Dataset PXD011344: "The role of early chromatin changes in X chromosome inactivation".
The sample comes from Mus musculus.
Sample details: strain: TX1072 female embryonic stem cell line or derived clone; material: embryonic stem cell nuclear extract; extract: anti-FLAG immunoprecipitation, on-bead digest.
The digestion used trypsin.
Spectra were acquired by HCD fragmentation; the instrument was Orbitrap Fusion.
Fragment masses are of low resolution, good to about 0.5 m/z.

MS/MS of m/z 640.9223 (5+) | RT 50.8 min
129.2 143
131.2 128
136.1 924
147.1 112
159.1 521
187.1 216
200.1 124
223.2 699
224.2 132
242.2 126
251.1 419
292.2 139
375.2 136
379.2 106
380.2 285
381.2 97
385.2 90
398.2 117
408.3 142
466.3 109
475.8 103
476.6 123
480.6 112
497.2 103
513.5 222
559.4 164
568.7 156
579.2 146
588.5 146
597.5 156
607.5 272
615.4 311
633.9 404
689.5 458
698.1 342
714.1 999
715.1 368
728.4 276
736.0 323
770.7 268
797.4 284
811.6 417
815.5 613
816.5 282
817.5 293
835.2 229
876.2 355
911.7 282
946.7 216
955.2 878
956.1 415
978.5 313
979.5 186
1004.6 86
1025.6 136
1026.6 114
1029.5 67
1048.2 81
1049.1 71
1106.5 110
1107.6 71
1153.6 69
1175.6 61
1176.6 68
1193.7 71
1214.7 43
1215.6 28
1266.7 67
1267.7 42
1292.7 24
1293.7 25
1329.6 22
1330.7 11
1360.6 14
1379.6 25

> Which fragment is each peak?
136.1,immonium Y
955.2,y17²⁺
815.5,b7
811.6,y14²⁺
633.9,y11²⁺
876.2,y15²⁺
698.1,y12²⁺
978.5,b8
615.4,b5
797.4,b7-H2O
816.5,b7 isotope
911.7,y16²⁺
728.4,b6
513.5,y9²⁺
187.1,b3²⁺
979.5,b8 isotope
559.4,y5
597.5,b10²⁺
129.2,y1-H2O
408.3,b7²⁺
1025.6,y9
147.1,y1
1106.5,b9
385.2,y3
1004.6,y18²⁺
1048.2,y19²⁺
1107.6,b9 isotope
1153.6,y10
1176.6,b10-NH3
1266.7,y11
1175.6,b10-H2O
1267.7,y11 isotope
1379.6,b12
1293.7,y23²⁺
1292.7,b11

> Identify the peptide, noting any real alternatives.
SERLELSYQSVSAENLQLQHSLESSTHK, very high, 99%

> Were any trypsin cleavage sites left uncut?
Number missed: 1, directly after R3.

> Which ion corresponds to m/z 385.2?
The identity of the m/z 385.2 peak is y3: the last 3 residues (THK), charge 1+.

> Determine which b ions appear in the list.
b3, b5, b6, b7, b8, b9, b10, b11 and b12.

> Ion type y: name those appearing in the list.
y1, y3, y5, y9, y10, y11, y12, y14, y15, y16, y17, y18, y19 and y23.